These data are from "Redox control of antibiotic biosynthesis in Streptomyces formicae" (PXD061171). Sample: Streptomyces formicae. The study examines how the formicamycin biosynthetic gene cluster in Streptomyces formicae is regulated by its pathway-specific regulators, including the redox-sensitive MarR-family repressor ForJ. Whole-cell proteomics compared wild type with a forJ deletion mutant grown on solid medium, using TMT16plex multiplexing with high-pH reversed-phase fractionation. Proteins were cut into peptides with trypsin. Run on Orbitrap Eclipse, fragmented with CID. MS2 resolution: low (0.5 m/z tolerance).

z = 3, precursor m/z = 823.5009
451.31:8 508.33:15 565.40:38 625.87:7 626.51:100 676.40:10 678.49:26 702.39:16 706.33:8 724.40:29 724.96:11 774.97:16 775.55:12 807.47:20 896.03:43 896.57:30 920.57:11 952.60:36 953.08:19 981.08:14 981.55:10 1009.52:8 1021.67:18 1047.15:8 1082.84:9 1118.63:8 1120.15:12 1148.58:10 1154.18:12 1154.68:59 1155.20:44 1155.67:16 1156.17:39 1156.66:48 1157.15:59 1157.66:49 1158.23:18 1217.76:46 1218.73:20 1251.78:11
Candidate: (+304.21)-ASENIK(+304.21)PVTLELGGK(+304.21) (almost certain, 99%)
Modifications: a TMTpro tag on the N-terminus, a TMTpro tag on K6 and a TMTpro tag on K15; Molecular formula: C92[13C]21H193N21[15N]6O32; Mass error: -0.9 ppm; Cleavages seen: 10 of 14; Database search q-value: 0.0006; Cleavage: one end was not made by the enzyme
Fragment matches:
| m/z | ion |
|---|---|
| 451.31 | y1 |
| 508.33 | y2 |
| 565.40 | y3 |
| 626.51 | b6++ or y12+++ |
| 678.49 | y4 |
| 706.33 | b4 |
| 724.40 | b8++ |
| 774.97 | b9++ |
| 807.47 | y5 |
| 896.03 | b11++ |
| 920.57 | y6 |
| 952.60 | b12++ |
| 981.08 | b13++ |
| 1009.52 | b14++ |
| 1021.67 | y7 |
| 1047.15 | y14++ |
| 1217.76 | y9 |
| 1218.73 | y9 iso1 |
| 1251.78 | b6 |